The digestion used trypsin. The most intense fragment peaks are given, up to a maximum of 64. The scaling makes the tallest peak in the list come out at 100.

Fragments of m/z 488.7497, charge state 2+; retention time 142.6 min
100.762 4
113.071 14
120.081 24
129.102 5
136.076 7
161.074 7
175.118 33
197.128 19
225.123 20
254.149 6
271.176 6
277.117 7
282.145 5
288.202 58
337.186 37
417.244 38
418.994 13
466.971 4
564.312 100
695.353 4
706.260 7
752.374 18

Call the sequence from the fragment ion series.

At charge 2+, a precursor m/z of 488.7497 gives a neutral mass of 975.485 Da.

The y ladder begins at 19.018 (water plus a proton) and is read from the C-terminus:
y1 175.118: +156.100 = R
y2 288.202: +113.084 = L/I
y3 417.244: +129.042 = E
y4 564.312: +147.068 = F
y5 695.353: +131.041 = M
y6 752.374: +57.021 = G
Intact peptide (MH+) less the final y ion: 224.12 = a stretch that the mass alone does not identify

b fragments, read from the N-terminus, starting with one proton (1.007):
b? 225.123: +224.116 = a stretch that the mass alone does not identify
b? 282.145: +57.022 = G

Partial sequence: <224.116>GMFELR. Each L may be isoleucine.

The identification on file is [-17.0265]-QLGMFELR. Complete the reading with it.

[-17.0265]-QL accounts for the 224.116 gap (calc. 224.116).
Whole peptide: calculated 975.485 Da, measured 975.485.

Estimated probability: 0.99
Marked peaks:
| m/z | ion |
|---|---|
| 175.118 | y1 +R |
| 288.202 | y2 +L |
| 417.244 | y3 +E |
| 564.312 | y4 +F |
| 695.353 | y5 +M |
| 752.374 | y6 +G |
| 225.123 | b2 +[-17.0265]-QL |
| 282.145 | b3 +G |
| 271.176 | y2-NH3 |
| 197.128 | a2 |
| 254.149 | a3 |
| 277.117 | int(FE) |
| 120.081 | imm F |